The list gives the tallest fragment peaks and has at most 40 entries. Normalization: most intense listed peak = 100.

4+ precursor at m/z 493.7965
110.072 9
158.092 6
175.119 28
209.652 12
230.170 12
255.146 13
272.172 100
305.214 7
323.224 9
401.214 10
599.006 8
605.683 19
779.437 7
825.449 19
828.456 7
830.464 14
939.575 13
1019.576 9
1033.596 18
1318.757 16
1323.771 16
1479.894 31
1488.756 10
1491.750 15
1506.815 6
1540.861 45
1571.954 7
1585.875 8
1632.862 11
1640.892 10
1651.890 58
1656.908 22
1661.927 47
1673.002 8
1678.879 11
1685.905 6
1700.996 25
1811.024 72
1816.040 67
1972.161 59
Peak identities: 175.119 y1+ +R; 272.172 y2+ +P; 401.214 y3+ +E; 1033.596 y6+ +AK[TMTpro]E; 939.575 b3+ +[TMTpro]-K[TMTpro]SD; 1571.954 b6+ +AK[TMTpro]E; 1700.996 b7+ +E; 158.092 y1-NH3+; 255.146 y2-NH3+; 1673.002 a7+; 1972.161 p+; 305.214 cleaved tag
Peptide: [TMTpro]-K[TMTpro]SDAK[TMTpro]EEPR (confident, 99%)
Formula: C67[13C]21H149N17[15N]6O26
Monoisotopic mass: 1971.1571 Da
Mass error: -0.1 ppm
Share of listed intensity explained: 34%
Cleavages seen: 4 of 8
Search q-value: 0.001
Measured neutral mass: 1971.157 Da
Order not shown by the fragments: K1-D3, A4-E6

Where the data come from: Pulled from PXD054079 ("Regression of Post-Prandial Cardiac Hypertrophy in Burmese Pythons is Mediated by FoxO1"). The material is from Python bivittatus. The sample: material: heart ventricle tissue; mixed: pooled feeding timepoints (TMT multiplex). Protease: trypsin. The spectra were recorded on Q Exactive HF-X. These are deconvoluted peaks, so an ion of higher charge, the precursor included, can appear at its 1+ m/z.